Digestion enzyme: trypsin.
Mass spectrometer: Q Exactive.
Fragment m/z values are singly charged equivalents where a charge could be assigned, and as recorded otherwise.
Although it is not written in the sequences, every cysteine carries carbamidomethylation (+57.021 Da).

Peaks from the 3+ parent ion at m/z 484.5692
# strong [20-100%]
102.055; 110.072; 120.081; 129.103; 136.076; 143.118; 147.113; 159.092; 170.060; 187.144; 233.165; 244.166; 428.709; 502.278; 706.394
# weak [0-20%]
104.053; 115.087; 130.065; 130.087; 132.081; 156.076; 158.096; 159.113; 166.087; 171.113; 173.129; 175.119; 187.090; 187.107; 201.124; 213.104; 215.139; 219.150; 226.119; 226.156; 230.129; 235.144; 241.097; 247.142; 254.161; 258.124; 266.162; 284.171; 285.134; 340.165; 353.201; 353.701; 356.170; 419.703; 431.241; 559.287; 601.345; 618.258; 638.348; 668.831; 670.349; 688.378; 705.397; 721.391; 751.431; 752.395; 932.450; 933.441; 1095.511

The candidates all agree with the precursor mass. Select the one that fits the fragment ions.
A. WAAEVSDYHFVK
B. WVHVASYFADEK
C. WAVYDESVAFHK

C: WAVYDESVAFHK. For the b and y ions, the match counts are 2 for A, 1 for B and 9 for C.

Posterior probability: 99%
Peak annotations: imm(E) (102.055), imm(H) (110.072), imm(F) (120.081), y_1-H2O (129.103), y_1-NH3 (130.087), imm(Y) (136.076), internal-AV-CO (143.118), y_1 (147.113), imm(W) (159.092), internal-SV-CO (159.113), internal-AV (171.113), internal-SV (187.107), a_2 (230.129), b_2 (258.124), y_2-H2O (266.162), y_2 (284.171), internal-FH (285.134), internal-AFH (356.170), y_3 (431.241), y_4 (502.278), y_5 (601.345), y_6 (688.378), y_8 (932.450), y_9 (1095.511)